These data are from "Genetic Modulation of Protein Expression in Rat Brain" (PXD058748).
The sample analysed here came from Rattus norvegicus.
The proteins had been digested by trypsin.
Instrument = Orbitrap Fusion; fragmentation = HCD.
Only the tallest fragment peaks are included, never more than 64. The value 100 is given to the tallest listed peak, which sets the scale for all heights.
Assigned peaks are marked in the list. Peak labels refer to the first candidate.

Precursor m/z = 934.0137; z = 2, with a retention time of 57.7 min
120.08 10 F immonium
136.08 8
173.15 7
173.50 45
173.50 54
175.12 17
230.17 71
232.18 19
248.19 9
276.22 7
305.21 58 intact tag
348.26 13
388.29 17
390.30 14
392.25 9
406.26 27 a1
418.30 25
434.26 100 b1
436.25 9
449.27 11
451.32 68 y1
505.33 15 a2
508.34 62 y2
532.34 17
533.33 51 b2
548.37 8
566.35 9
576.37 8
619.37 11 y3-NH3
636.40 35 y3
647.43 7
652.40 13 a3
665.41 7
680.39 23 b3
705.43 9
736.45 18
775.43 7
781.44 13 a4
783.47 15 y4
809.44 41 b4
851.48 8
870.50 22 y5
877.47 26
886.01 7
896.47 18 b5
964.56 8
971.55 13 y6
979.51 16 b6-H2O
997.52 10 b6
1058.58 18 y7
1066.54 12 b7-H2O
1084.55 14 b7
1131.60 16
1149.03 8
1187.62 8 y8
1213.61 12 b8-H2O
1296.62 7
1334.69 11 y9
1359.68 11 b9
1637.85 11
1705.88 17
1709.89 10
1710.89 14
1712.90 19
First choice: [TMTpro]-EVFESTSFQGK[TMTpro] (90%)
Modifications: a TMTpro tag on the N-terminus and a TMTpro tag on K11
Monoisotopic mass: 1866.0020 Da
Error: +5.8 ppm
Bond coverage: 10 of 10
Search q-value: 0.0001
Organism: Rattus norvegicus
Observed mass: 1866.013 Da
Order not shown by the fragments: none